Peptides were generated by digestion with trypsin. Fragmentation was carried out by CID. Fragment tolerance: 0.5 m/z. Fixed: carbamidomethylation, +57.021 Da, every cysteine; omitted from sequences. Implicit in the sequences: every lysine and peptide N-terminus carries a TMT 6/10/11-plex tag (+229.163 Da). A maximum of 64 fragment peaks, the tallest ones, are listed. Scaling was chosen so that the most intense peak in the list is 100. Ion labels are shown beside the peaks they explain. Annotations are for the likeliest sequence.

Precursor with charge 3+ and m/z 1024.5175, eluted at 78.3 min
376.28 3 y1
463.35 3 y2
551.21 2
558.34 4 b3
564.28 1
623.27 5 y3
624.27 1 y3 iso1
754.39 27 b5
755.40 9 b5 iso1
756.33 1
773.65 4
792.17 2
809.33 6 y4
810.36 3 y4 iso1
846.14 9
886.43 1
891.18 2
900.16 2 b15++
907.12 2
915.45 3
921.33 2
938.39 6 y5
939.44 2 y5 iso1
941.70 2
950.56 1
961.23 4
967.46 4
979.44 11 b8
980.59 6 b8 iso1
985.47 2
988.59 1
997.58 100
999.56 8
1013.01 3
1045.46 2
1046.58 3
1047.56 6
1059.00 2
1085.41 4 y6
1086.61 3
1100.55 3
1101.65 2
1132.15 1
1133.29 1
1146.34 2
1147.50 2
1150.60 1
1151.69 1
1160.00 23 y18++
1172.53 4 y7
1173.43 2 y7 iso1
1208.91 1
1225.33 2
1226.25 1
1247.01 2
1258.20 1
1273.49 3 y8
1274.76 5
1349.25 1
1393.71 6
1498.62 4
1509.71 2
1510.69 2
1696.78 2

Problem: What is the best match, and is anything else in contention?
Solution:
1. NLTPVPGAPSQTCFVTSFEWCSK, firm

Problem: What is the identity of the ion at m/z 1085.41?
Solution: The peak at m/z 1085.41 belongs to y6, i.e. the last 6 residues (FEWCSK), charge 1+.

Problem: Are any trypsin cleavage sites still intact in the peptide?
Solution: Zero.